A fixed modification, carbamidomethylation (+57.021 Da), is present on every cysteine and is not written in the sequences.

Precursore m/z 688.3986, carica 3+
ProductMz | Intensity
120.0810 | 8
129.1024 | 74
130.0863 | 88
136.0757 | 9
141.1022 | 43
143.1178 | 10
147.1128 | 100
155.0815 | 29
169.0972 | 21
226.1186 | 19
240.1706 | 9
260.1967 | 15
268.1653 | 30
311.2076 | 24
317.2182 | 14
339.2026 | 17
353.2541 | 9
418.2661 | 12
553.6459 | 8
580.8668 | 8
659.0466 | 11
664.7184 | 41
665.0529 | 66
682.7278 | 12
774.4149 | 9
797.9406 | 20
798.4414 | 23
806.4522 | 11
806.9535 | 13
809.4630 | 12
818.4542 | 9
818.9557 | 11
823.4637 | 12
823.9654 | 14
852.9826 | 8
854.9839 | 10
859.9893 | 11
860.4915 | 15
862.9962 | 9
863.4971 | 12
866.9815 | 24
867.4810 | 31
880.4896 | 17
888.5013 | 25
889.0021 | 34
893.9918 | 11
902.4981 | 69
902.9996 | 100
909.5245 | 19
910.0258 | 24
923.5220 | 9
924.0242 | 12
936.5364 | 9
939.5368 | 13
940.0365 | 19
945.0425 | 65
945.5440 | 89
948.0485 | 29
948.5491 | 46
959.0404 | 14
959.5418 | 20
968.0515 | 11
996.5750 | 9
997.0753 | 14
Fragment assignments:
147.1128: y1 +K
260.1967: y2 +I
317.2182: y3 +G
418.2661: y4 +T
774.4149: y7 +PMQ
806.4522: y14++
862.9962: y15++ +I
948.0485: y17++ +GI
996.5750: y18++ +P
664.7184: y18+++
169.0972: b2 +AP
226.1186: b3 +G
339.2026: b4 +I
580.8668: b11++
823.4637: b15++
902.4981: b17++ +TG
959.0404: b18++ +I
129.1024: y1-H2O
130.0863: y1-NH3
797.9406: y14-NH3++
939.5368: y17-NH3++
893.9918: b17-NH3++
141.1022: a2
311.2076: a4
682.7278: precursor-NH3+++
268.1653: int PGI
665.0529: y18+++ iso1
798.4414: y14-NH3++ iso1
806.9535: y14++ iso1
823.9654: b15++ iso1
863.4971: y15++ iso1
902.9996: b17++ iso1
940.0365: y17-NH3++ iso1
948.5491: y17++ iso1
959.5418: b18++ iso1
997.0753: y18++ iso1
Ranking:
- APGIIPRISVREPMQTGIK, high, 99%
PTMs: none | Molecular formula: C91H159N27O25S | Calculated monoisotopic mass: 2062.1721 Da | Mass error: +0.9 ppm | Share of listed intensity explained: 66% | Cleavages seen: 11 of 18 | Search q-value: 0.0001 | Organism: Mus musculus

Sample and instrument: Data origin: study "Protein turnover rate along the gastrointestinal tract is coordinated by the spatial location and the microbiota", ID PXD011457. Material from Mus musculus was analysed. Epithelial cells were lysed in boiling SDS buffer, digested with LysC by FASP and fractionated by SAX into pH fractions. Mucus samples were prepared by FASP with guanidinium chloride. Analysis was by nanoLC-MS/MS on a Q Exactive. Conditions of this sample: fraction: SAX fraction pH 3. Frag. method: HCD.